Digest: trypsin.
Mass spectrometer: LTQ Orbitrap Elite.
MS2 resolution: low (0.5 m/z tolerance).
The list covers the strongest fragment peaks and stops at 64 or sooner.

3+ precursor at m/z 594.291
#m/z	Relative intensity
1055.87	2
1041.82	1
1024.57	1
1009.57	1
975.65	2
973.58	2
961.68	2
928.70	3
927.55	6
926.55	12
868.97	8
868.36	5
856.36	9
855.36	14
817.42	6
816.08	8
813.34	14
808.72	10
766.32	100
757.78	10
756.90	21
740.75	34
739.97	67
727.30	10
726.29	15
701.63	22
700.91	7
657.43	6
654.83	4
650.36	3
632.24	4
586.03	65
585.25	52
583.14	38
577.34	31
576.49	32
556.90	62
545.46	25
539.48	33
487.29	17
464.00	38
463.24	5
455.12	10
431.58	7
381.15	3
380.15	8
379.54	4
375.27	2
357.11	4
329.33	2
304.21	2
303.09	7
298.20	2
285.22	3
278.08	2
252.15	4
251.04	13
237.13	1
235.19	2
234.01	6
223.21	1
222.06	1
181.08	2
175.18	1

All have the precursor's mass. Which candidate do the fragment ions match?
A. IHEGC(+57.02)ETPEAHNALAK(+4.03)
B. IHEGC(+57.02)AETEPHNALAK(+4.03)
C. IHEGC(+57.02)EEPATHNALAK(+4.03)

IHEGC(+57.02)EEPATHNALAK(+4.03), candidate C. In terms of matched b and y ions, the counts are 10 for A, 9 for B and 14 for C.

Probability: 0.99
Interpreted peaks: 657.43 y6 | 329.33 y6^2+ | 926.55 y9 +PAT | 464.00 y9^2+ | 701.63 y13^2+ | 766.32 y14^2+ +E | 556.90 y15^3+ +H | 251.04 b2 +IH | 380.15 b3 +E | 726.29 b6 +GC(+57.02)E | 855.36 b7 +E | 816.08 b15^2+ | 756.90 y14-18^2+ | 455.12 y9-18^2+ or y9-17^2+ | 381.15 b3 iso1 | 856.36 b7 iso1 | 927.55 y9 iso1